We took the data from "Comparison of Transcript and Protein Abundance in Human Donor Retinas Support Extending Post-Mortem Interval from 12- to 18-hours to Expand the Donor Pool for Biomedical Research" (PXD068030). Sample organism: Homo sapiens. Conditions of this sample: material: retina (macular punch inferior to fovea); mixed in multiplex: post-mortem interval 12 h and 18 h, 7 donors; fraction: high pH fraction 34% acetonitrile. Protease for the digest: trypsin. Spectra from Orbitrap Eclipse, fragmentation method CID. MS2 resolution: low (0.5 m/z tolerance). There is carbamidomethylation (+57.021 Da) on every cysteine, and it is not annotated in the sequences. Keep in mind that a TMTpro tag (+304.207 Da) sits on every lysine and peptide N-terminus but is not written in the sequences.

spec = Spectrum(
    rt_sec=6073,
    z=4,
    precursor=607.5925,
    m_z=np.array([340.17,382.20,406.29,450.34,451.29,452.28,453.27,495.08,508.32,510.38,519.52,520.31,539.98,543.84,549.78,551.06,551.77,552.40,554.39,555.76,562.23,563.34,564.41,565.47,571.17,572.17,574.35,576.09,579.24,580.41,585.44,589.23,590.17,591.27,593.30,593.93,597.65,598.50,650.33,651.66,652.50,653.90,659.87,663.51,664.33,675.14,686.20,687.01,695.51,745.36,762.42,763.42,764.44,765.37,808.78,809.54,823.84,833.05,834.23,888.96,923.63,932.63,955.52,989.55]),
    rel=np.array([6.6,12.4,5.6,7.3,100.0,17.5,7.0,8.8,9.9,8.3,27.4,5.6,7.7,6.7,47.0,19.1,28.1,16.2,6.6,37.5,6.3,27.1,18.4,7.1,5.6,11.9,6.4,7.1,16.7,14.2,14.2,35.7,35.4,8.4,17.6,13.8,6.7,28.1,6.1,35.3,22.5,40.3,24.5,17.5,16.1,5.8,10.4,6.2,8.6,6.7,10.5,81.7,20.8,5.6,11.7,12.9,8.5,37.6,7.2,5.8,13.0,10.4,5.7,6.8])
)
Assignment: IDMVPELLSSNLCSLK
Confidence: very high
Modifications: only the fixed ones
Monoisotopic mass: 2426.3410 Da
Bonds covered: 9 of 15
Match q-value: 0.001
Taxon: Homo sapiens
Neutral mass: 2426.341 Da
Order not shown by the fragments: I1-V4, P5-E6, L8-S9, N11-L12
Fragment assignments: 451.29 y_1+, 564.41 y_2+, 406.29 y_4++, 563.34 y_7++, 663.51 y_9++, 833.05 y_12++, 763.42 b_4+, 989.55 b_6+, 695.51 b_10++, 888.96 b_13++, 932.63 b_14++, 745.36 b_4-H2O+, 923.63 b_14-H2O++, 651.66 b_9++ or y_3+, 452.28 y_1+ iso1, 565.47 y_2+ iso1, 764.44 b_4+ iso1